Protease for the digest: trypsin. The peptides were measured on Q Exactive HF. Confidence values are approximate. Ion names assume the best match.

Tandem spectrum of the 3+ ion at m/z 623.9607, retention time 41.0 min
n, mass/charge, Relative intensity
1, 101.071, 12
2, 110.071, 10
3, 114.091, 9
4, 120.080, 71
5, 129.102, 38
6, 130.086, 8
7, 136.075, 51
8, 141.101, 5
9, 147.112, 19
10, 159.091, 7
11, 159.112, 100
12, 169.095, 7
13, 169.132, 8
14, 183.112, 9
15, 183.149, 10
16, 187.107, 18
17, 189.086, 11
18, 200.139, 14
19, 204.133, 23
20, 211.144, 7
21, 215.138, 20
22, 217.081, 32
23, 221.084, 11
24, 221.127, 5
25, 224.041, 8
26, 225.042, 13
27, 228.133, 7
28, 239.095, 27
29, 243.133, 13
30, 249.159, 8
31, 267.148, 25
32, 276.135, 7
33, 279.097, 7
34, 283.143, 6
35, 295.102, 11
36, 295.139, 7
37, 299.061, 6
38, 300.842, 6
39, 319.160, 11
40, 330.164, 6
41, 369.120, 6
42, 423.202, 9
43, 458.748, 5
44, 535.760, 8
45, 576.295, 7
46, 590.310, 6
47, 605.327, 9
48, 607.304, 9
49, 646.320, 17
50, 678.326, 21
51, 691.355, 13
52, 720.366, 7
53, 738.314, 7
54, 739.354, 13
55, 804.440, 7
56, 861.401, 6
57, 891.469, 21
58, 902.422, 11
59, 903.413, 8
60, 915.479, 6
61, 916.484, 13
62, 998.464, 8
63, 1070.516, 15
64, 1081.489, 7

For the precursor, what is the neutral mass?
1868.860 Da = 3 × (m/z − 1.00728).

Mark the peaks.
y1 +K = 147.11, y5 = 576.30, y6 +Y = 739.35, y7 +Y = 902.42, y9 +PA = 1070.52, y9++ = 535.76, b2 +FF = 295.14, b3 +Q = 423.20, y1-H2O = 129.10, y1-NH3 = 130.09, a2 = 267.15, immonium Q = 101.07, immonium F = 120.08, immonium Y = 136.08

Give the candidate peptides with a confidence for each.
FFQVYDPAYYDDAKK (firm, 99%)

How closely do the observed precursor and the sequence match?
theoretical_mz=623.9613; error=-1.0 ppm.

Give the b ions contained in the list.
b2 and b3.

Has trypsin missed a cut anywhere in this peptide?
After K14; 1 in total.